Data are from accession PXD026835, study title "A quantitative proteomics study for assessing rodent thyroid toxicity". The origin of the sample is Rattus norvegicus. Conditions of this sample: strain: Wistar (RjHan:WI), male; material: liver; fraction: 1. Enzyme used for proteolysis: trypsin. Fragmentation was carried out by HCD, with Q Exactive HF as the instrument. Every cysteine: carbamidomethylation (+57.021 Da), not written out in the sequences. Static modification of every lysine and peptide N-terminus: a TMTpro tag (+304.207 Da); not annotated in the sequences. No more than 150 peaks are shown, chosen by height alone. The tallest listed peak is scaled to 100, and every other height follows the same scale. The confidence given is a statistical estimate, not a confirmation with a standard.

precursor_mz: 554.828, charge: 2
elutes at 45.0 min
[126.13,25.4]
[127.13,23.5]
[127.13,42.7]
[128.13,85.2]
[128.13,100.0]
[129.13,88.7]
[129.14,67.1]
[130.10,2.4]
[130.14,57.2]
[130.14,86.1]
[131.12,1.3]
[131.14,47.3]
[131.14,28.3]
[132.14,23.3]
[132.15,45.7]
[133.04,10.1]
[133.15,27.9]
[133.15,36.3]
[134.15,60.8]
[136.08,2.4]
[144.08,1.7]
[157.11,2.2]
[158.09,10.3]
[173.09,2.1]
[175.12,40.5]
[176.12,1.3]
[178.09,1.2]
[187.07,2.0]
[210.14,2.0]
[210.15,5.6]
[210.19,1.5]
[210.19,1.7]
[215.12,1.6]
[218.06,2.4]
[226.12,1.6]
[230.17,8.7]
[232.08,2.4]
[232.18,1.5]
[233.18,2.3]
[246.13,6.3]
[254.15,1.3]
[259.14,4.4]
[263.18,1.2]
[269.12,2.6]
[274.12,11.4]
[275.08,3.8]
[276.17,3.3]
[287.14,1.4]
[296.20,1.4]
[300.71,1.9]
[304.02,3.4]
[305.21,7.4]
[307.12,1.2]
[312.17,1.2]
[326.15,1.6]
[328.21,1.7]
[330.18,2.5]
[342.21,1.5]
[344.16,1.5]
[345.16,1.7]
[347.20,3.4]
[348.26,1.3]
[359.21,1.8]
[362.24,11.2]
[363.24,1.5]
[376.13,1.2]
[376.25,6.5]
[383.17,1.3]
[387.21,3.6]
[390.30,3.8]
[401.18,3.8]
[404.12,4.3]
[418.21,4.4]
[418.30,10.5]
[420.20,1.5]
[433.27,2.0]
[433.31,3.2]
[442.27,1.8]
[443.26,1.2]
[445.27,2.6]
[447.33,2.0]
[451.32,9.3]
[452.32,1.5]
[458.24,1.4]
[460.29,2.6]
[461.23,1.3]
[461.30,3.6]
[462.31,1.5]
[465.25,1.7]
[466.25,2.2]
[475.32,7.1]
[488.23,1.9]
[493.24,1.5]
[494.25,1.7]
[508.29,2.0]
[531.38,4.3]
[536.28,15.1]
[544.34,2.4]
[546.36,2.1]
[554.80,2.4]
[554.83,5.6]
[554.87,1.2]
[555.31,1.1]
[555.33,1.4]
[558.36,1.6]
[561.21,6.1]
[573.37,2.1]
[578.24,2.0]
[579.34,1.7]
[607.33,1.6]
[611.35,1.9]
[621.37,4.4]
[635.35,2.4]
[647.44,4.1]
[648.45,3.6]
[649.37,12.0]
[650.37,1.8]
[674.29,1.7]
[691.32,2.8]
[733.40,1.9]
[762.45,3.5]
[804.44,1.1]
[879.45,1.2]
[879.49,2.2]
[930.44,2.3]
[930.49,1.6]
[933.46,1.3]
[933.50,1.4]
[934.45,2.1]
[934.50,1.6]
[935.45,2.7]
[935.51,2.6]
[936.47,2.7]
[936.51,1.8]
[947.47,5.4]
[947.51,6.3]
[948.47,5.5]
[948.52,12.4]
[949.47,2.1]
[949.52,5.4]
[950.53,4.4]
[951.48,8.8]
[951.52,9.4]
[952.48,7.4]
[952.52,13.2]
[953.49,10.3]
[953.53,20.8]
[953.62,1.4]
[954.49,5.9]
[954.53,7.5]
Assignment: ACIIATR (prob. 99%)
Backbone bonds with an ion: 6 of 6
From protein: Peroxisomal acyl-coenzyme A oxidase 2 (Acox2, P97562)
Location: 312-318
Species: Rattus norvegicus
Measured neutral mass: 1107.641 Da
Order not shown by the fragments: none
Marked peaks:
tag reporter	126.13
tag reporter	127.13
tag reporter	127.13
tag reporter	128.13
tag reporter	128.13
tag reporter	129.13
tag reporter	129.14
tag reporter	130.14
tag reporter	130.14
tag reporter	131.14
tag reporter	131.14
tag reporter	132.14
tag reporter	132.15
immonium C(cam)	133.04
tag reporter	133.15
tag reporter	133.15
tag reporter	134.15
y1-H2O	157.11
y1-NH3	158.09
y1	175.12
y1 isotope	176.12
y2-NH3	259.14
y2	276.17
tag ion	305.21
y3-NH3	330.18
y3	347.20
a1	348.26
b1	376.25
int CII	387.21
y4-H2O	442.27
y4-NH3	443.26
int CIIA	458.24
y4	460.29
a2	508.29
b2	536.28
precursor 2+	554.83
precursor 2+ isotope	555.33
y5	573.37
a3	621.37
b3	649.37
b3 isotope	650.37
y6	733.40
b4	762.45